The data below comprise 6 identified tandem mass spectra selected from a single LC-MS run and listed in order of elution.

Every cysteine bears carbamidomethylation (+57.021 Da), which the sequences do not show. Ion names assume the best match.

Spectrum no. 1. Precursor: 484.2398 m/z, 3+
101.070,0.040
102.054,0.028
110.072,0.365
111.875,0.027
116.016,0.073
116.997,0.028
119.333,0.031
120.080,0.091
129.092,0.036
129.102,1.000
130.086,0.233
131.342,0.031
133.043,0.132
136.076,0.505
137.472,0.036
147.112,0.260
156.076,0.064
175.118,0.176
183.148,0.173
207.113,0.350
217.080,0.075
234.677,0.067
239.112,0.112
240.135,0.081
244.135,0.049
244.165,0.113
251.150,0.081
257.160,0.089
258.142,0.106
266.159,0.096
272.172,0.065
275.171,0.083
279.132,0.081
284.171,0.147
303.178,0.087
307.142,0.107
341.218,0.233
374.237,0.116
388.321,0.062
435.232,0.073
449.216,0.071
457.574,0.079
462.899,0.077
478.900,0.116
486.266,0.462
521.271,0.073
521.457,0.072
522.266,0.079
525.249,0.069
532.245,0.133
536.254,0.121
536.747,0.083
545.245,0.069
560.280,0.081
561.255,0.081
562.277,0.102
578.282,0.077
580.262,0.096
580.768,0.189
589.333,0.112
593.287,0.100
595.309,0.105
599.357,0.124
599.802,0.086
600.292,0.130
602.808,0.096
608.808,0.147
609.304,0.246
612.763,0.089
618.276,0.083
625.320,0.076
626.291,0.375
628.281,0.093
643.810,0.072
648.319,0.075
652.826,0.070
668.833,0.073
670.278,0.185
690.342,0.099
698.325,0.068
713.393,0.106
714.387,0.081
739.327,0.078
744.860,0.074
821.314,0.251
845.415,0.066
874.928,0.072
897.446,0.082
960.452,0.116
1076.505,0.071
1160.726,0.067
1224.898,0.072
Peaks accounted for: immonium Q 101.070, immonium H 110.072, y(1)-H2O 129.102, y(1)-NH3 130.086, immonium C(cam) 133.043, immonium Y 136.076, y(1) 147.112, a(2) 207.113, y(2)-H2O 266.159, y(2) 284.171, y(4) 486.266, y(9)-NH3 2+ 536.254, b(5)-H2O 560.280, y(5) 599.357, y(10)-H2O 2+ 599.802, y(10)-NH3 2+ 600.292, y(10) 2+ 608.808, y(11) 2+ 690.342, y(6) 713.393, y(8) 960.452
Candidate sequences:
  AYKQSCNLTTHK - 99%
Mods: only the fixed ones
Backbone bonds with an ion: 8 of 11

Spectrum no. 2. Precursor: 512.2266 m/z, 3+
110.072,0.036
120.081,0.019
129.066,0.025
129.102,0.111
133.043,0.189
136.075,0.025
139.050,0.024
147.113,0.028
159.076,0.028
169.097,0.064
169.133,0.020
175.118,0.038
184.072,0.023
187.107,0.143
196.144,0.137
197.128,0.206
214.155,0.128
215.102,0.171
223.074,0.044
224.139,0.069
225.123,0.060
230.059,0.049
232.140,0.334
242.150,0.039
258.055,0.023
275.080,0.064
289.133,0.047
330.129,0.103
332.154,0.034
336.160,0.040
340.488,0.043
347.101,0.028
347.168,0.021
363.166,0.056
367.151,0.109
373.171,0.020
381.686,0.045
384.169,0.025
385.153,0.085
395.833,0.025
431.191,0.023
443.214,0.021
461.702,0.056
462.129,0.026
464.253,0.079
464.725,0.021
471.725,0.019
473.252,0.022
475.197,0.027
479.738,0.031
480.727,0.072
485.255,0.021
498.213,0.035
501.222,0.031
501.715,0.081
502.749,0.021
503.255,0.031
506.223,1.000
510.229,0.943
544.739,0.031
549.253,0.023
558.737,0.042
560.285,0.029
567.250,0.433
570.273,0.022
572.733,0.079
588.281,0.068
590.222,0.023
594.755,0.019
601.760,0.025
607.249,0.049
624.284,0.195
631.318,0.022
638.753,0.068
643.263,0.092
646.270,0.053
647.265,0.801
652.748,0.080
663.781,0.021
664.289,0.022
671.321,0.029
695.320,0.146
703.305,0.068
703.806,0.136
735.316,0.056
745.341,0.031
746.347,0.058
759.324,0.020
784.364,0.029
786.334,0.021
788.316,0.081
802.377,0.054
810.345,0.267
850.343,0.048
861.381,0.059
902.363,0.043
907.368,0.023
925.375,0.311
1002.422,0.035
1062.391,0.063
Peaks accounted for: immonium C(cam) 133.043, y(1) 175.118, a(2) 214.155, b(2)-H2O 224.139, b(2)-NH3 225.123, y(2) 232.140, b(2) 242.150, internal CN 275.080, y(5) 2+ 332.154, y(3) 347.168, y(6)-NH3 2+ 373.171, y(6) 2+ 381.686, b(3)-H2O 384.169, b(3)-NH3 385.153, y(7) 2+ 461.702, y(4)-H2O 485.255, b(4)-H2O 498.213, y(8)-H2O 2+ 501.222, y(8)-NH3 2+ 501.715, p-H2O 3+ 506.223, y(8) 2+ 510.229, y(9)-NH3 2+ 558.737, y(9) 2+ 567.250, b(9) 2+ 594.755, y(10)-NH3 2+ 638.753, b(10)-H2O 2+ 643.263, y(5)-NH3 646.270, y(10) 2+ 647.265, y(11) 2+ 703.806, y(6)-NH3 745.341, internal PCVCRD 788.316, y(8)-NH3 1002.422
Candidate sequences:
  QLCNPCVCRDGR - 99%
Mods: only the fixed ones
Backbone bonds with an ion: 10 of 11

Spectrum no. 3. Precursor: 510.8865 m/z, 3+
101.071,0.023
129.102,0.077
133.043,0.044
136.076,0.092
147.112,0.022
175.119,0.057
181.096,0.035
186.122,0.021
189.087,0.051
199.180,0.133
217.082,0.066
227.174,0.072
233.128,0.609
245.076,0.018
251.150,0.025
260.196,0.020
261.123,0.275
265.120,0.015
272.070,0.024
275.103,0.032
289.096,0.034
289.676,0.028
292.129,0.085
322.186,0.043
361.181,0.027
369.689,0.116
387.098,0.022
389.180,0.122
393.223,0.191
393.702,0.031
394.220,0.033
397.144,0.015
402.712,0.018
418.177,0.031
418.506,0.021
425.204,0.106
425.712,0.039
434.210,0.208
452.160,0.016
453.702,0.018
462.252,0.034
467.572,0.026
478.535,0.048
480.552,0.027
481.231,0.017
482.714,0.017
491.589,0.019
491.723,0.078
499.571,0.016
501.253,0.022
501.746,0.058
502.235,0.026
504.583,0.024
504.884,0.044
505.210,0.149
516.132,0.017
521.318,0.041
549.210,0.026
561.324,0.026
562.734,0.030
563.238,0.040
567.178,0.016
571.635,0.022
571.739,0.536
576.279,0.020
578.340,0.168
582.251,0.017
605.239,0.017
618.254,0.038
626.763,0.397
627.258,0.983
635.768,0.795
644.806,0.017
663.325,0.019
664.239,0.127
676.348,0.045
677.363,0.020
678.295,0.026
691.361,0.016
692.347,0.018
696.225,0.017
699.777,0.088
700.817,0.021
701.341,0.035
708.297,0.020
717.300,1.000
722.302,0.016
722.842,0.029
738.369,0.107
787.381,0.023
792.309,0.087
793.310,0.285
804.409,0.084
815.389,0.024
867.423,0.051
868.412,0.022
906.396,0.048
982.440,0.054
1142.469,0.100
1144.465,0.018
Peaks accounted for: immonium Q 101.071, immonium C(cam) 133.043, immonium Y 136.076, y(1) 175.119, internal GK 186.122, internal DE-CO 217.082, a(2) 233.128, internal DE 245.076, b(2) 261.123, internal QC 289.096, y(5) 2+ 289.676, internal YQ 292.129, y(2) 322.186, y(6) 2+ 369.689, b(3) 389.180, y(3) 393.223, y(7)-H2O 2+ 425.204, y(7) 2+ 434.210, internal YQC 452.160, y(11) 3+ 478.535, y(8)-H2O 2+ 482.714, y(8) 2+ 491.723, p-H2O 3+ 504.884, p-NH3 3+ 505.210, y(4) 521.318, b(4) 549.210, y(9)-H2O 2+ 562.734, y(9)-H2O 2+ isotope 563.238, y(9) 2+ 571.739, y(5) 578.340, b(10) 2+ 605.239, y(10)-H2O 2+ 626.763, y(10)-NH3 2+ 627.258, y(10) 2+ 635.768, b(5) 664.239, y(11)-H2O 2+ 708.297, y(11) 2+ 717.300, y(6) 738.369, y(8) 982.440, y(9) 1142.469
Candidate sequences:
  PYQCDECGKAFR - 99%
Mods: only the fixed ones
Backbone bonds with an ion: 11 of 11

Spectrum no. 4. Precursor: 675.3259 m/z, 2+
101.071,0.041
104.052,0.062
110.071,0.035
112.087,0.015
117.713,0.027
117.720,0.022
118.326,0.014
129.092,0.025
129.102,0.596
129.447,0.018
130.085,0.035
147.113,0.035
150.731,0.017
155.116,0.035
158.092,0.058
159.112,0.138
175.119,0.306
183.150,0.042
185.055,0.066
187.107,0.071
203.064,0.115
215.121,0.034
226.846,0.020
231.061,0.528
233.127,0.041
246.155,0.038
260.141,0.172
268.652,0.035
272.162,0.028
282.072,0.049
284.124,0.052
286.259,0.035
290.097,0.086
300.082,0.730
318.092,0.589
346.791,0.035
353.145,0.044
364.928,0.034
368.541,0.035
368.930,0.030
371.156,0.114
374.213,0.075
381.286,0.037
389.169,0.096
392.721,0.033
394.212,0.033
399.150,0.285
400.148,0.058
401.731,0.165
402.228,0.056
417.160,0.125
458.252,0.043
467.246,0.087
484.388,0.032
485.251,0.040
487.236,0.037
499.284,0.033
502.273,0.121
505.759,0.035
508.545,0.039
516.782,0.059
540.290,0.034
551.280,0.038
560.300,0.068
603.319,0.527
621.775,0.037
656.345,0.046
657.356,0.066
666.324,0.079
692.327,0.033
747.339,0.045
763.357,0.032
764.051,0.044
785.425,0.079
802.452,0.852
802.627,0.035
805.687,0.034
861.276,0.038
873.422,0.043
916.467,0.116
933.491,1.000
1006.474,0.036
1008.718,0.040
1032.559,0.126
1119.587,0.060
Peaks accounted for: immonium Q 101.071, immonium M 104.052, immonium R-NH3 112.087, y(1)-NH3 158.092, internal SV-CO 159.112, y(1) 175.119, internal SV 187.107, a(2) 203.064, b(2) 231.061, y(2) 246.155, internal MK 260.141, a(3) 290.097, b(3)-H2O 300.082, b(3) 318.092, y(3) 374.213, a(4) 389.169, y(7)-H2O 2+ 392.721, b(4)-H2O 399.150, y(7) 2+ 401.731, b(4) 417.160, y(8) 2+ 467.246, y(4)-NH3 485.251, y(4) 502.273, y(9) 2+ 516.782, y(10) 2+ 560.300, y(5) 603.319, y(6)-H2O 656.345, p-H2O 2+ 666.324, b(7) 747.339, y(7)-NH3 785.425, y(7) 802.452, y(8)-NH3 916.467, y(8) 933.491, y(9) 1032.559, y(10) 1119.587
Candidate sequences:
  DDSVMKATQQAR - 99%
Mods: none
Backbone bonds with an ion: 9 of 11

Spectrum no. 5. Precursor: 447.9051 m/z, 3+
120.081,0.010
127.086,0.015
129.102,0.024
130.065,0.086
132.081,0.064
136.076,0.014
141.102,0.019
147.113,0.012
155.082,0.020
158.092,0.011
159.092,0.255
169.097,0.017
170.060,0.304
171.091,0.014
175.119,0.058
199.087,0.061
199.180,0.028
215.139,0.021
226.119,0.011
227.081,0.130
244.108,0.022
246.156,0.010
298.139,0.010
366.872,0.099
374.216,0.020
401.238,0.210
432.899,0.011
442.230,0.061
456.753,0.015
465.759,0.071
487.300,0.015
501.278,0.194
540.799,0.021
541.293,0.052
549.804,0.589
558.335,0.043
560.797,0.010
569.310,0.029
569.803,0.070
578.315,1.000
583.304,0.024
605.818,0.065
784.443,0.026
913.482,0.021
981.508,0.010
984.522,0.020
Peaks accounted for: internal GP-CO 127.086, internal PA-CO 141.102, internal GP 155.082, y(1)-NH3 158.092, immonium W 159.092, internal PA 169.097, y(1) 175.119, internal GPA 226.119, b(2) 244.108, y(2) 246.156, internal PAE 298.139, y(10) 3+ 366.872, y(3) 374.216, y(7) 2+ 401.238, p-NH3 3+ 442.230, y(8)-H2O 2+ 456.753, y(8) 2+ 465.759, y(4) 487.300, y(9) 2+ 501.278, y(10)-H2O 2+ 540.799, y(10)-NH3 2+ 541.293, y(10) 2+ 549.804, y(5) 558.335, y(11)-H2O 2+ 569.310, y(11)-NH3 2+ 569.803, y(11) 2+ 578.315, y(7)-NH3 784.443, y(8)-NH3 913.482, y(9)-NH3 984.522
Candidate sequences:
  WGPAESRALQAR - 99%
Mods: none
Backbone bonds with an ion: 10 of 11

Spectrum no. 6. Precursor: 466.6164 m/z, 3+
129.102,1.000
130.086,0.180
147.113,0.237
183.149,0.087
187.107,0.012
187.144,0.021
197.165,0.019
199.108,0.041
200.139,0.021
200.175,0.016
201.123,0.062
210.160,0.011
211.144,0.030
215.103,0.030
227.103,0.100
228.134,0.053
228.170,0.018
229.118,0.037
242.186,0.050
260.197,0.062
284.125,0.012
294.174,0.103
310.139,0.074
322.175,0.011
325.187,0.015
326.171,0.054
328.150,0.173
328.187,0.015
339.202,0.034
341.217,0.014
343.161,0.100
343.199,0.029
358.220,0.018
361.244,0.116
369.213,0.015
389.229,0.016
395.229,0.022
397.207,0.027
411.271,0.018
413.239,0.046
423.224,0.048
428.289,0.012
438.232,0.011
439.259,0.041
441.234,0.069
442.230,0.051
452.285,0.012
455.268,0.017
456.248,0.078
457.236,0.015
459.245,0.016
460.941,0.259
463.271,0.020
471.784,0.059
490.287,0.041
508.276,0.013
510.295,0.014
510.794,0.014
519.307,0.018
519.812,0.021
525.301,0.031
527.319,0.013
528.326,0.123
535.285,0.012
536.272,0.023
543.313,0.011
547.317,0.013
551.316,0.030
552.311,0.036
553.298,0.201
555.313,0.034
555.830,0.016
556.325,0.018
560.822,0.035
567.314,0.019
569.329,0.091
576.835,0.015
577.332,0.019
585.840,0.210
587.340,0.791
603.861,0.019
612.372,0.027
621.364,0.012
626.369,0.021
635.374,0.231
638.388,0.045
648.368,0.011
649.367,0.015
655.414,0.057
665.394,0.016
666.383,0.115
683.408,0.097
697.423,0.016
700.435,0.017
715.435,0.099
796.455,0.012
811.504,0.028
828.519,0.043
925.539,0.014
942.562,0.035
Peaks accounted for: y(1)-H2O 129.102, y(1)-NH3 130.086, y(1) 147.113, internal VD-CO 187.107, internal PE-CO 199.108, internal LN-CO 200.139, a(2) 200.175, internal DL-CO 201.123, b(2)-H2O 210.160, b(2)-NH3 211.144, internal VD 215.103, internal PE 227.103, internal LN 228.134, b(2) 228.170, internal DL 229.118, y(2)-H2O 242.186, y(2) 260.197, y(5) 2+ 294.174, internal PET-H2O 310.139, b(3)-H2O 325.187, b(3)-NH3 326.171, internal PET 328.150, internal VDL 328.187, internal LNL 341.217, internal DLN 343.161, b(3) 343.199, y(6) 2+ 358.220, y(3) 361.244, b(4)-NH3 439.259, internal PETI 441.234, internal VDLN 442.230, internal DLNL 456.248, p-NH3 3+ 460.941, y(8)-NH3 2+ 463.271, y(8) 2+ 471.784, y(4) 490.287, b(9)-H2O 2+ 510.295, b(9)-NH3 2+ 510.794, b(9) 2+ 519.307, y(9)-NH3 2+ 519.812, y(9) 2+ 528.326, b(5)-H2O 552.311, b(5)-NH3 553.298, b(10)-H2O 2+ 560.822, y(5)-H2O 569.329, y(10)-H2O 2+ 576.835, y(10)-NH3 2+ 577.332, y(10) 2+ 585.840, y(5) 587.340, b(11) 2+ 626.369, y(11) 2+ 635.374, a(6) 655.414, b(6)-H2O 665.394, b(6)-NH3 666.383, b(6) 683.408, y(6)-H2O 697.423, y(6) 715.435, b(7) 811.504, y(7) 828.519, y(8)-NH3 925.539, y(8) 942.562
Candidate sequences:
  KVDLNLKPETIK - 99%
Mods: none
Backbone bonds with an ion: 11 of 11

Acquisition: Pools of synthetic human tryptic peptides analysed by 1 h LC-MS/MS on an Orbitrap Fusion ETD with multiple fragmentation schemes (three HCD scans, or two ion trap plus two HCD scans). Recorded for this sample: run type: standard. Fragmentation type: HCD. The peptides are synthetic standards.